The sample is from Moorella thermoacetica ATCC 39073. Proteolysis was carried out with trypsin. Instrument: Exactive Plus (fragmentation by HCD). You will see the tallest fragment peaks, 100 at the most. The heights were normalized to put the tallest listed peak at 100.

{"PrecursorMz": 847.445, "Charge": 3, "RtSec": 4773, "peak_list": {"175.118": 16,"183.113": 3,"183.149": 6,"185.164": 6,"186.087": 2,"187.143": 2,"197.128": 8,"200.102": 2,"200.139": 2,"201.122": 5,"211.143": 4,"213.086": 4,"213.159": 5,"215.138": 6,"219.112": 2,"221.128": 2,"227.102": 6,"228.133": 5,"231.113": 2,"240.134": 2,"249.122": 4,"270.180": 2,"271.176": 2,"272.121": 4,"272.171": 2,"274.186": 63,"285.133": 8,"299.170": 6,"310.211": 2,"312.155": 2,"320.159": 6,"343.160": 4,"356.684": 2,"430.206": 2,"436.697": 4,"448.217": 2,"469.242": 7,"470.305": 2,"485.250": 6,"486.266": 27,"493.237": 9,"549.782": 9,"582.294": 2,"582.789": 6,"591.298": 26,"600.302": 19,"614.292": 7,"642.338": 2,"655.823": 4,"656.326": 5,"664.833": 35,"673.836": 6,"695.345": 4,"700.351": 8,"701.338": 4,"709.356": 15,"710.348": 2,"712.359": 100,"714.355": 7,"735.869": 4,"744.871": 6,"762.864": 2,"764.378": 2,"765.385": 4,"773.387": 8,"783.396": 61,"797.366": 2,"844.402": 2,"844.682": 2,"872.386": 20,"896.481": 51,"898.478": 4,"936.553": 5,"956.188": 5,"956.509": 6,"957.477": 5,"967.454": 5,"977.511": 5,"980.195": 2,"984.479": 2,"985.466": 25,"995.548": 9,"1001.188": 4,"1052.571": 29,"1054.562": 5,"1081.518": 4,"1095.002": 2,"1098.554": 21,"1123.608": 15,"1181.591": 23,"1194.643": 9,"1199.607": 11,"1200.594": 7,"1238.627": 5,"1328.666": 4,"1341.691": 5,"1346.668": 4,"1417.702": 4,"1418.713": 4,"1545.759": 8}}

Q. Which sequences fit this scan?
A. HFTVESNGLLTFAAGVLAPEPDVR
Posterior probability: 99%
Alternative assignments: none in contention

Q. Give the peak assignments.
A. 175.118 (y1) | 183.113 (internal TV-H2O) | 185.164 (internal VL-CO) | 187.143 (internal LT-CO) | 197.128 (internal LT-H2O) | 200.102 (internal AAG) | 201.122 (internal TV) | 213.086 (internal PD) | 213.159 (internal VL) | 215.138 (internal LT) | 219.112 (internal FA) | 221.128 (internal FT-CO) | 227.102 (internal PE) | 228.133 (internal AGV) | 231.113 (internal FT-H2O) | 249.122 (internal FT) | 270.180 (internal GVL) | 274.186 (y2) | 285.133 (b2) | 299.170 (internal AAGV) | 312.155 (internal PDV) | 320.159 (internal TFA) | 356.684 (y6 2+) | 436.697 (b8 2+) | 469.242 (y4-NH3) | 485.250 (b4) | 486.266 (y4) | 493.237 (b9 2+) | 549.782 (b10 2+) | 591.298 (b11-H2O 2+) | 600.302 (b11 2+) | 614.292 (b5) | 664.833 (b12-H2O 2+) | 673.836 (b12 2+) | 700.351 (b13-H2O 2+) | 709.356 (b13 2+) | 712.359 (y6) | 735.869 (b14-H2O 2+) | 744.871 (b14 2+) | 764.378 (b15-H2O 2+) | 765.385 (y7-H2O) | 773.387 (b15 2+) | 783.396 (y7) | 872.386 (b8) | 896.481 (y8) | 957.477 (a9) | 967.454 (b9-H2O) | 985.466 (b9) | 995.548 (y9) | 1052.571 (y10) | 1081.518 (b10-NH3) | 1098.554 (b10) | 1123.608 (y11) | 1181.591 (b11-H2O) | 1194.643 (y12) | 1199.607 (b11) | 1328.666 (b12-H2O) | 1346.668 (b12) | 1417.702 (b13) | 1418.713 (b13 iso1) | 1545.759 (b15)